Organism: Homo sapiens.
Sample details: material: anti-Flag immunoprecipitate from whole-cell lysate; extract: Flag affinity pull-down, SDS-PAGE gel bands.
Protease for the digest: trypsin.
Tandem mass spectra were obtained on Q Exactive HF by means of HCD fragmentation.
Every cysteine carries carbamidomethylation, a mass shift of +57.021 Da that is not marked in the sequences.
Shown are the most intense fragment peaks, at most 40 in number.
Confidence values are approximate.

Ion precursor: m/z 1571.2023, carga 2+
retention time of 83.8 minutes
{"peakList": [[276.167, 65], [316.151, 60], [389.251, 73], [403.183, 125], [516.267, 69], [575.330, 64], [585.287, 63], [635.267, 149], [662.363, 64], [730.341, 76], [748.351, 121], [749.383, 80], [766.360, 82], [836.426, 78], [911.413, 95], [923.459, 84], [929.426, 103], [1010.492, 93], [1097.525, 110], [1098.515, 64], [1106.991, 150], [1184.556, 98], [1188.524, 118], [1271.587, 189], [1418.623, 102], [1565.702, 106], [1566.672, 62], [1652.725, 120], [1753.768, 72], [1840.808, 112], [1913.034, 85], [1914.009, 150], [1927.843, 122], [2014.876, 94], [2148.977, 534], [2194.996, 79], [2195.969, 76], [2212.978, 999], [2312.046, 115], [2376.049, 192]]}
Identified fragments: y2 = 276.17, int(SLD) = 316.15, y3 = 389.25, b4 = 403.18, b5 = 516.27, y4 = 575.33, b6-H2O = 585.29, y5 = 662.36, b7-H2O = 748.35, b7 = 766.36, y7 = 836.43, b8-H2O = 911.41, y8 = 923.46, b8 = 929.43, y9 = 1010.49, y10 = 1097.53, y21++ = 1106.99, y11 = 1184.56, y22++ = 1188.52, y12 = 1271.59, y13 = 1418.62, y14 = 1565.70, y15 = 1652.73, y16 = 1753.77, y17 = 1840.81, y18 = 1927.84, y19 = 2014.88, y21-CH4SO = 2148.98, y21 = 2212.98, y22-CH4SO = 2312.05, y22 = 2376.05
Candidates:
1. SSLDLSYYPTSSSTSFM[+15.9949]SSSSSSSSWLTR (very high)
Mods: oxidation on M17
Precursor mass error: +4.2 ppm
Share of listed intensity explained: 84%
Cleavages seen: 21 of 28
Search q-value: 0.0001
Protein match: Emerin (EMD, P50402)
Residues whose order the peaks leave open: S1-D4, S6-Y7, P9-T10, T28-R29